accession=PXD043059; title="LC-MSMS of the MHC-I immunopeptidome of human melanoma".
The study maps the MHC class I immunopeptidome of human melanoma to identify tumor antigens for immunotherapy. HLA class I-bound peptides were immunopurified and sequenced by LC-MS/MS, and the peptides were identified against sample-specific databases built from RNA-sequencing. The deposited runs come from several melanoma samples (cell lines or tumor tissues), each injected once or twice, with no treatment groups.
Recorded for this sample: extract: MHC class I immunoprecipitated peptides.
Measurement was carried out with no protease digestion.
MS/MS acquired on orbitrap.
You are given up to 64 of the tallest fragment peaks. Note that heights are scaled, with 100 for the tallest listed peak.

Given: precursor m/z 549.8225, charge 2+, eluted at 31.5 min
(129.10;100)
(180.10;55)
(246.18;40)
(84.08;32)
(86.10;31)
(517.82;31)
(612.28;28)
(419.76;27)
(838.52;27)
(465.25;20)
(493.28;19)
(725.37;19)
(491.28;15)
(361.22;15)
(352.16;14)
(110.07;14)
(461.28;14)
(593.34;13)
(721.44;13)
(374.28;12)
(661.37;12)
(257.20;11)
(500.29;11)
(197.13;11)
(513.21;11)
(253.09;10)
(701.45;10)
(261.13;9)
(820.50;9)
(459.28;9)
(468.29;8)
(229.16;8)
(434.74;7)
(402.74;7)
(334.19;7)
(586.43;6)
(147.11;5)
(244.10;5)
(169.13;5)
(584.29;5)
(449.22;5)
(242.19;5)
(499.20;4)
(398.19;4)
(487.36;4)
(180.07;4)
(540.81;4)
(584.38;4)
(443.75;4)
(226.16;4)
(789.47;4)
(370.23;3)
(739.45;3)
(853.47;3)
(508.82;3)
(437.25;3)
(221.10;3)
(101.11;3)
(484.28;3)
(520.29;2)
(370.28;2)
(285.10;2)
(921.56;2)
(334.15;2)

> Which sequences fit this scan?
{"IM[Oxidation]HDVIKKV": 0.99}

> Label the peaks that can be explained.
84.08 → Imm-K-NH3
86.10 → Imm-L/I
101.11 → Imm-K
110.07 → Imm-H
197.13 → b2-CH4SO
229.16 → y2-NH3
246.18 → y2
261.13 → b2
334.19 → b3-CH4SO
352.16 → int HDV
370.28 → int IKK
374.28 → y3
398.19 → b3
419.76 → y7^2
449.22 → b4-CH4SO
461.28 → y8-CH4SO^2
465.25 → int HDVI
484.28 → y8-H2O^2
487.36 → y4
491.28 → b8^2
493.28 → y8^2
499.20 → int M[Oxidation]HDV
513.21 → b4
517.82 → prec-CH4SO^2
540.81 → prec-H2O^2
584.29 → a5
586.43 → y5
612.28 → b5
661.37 → b6-CH4SO
701.45 → y6
725.37 → b6
789.47 → b7-CH4SO
820.50 → y7-H2O
838.52 → y7
853.47 → b7

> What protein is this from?
Syntaxin-binding protein 1 (STXBP1, P61764), residues 14 to 22.

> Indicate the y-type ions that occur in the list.
y2, y3, y4, y5, y6, y7 and y8.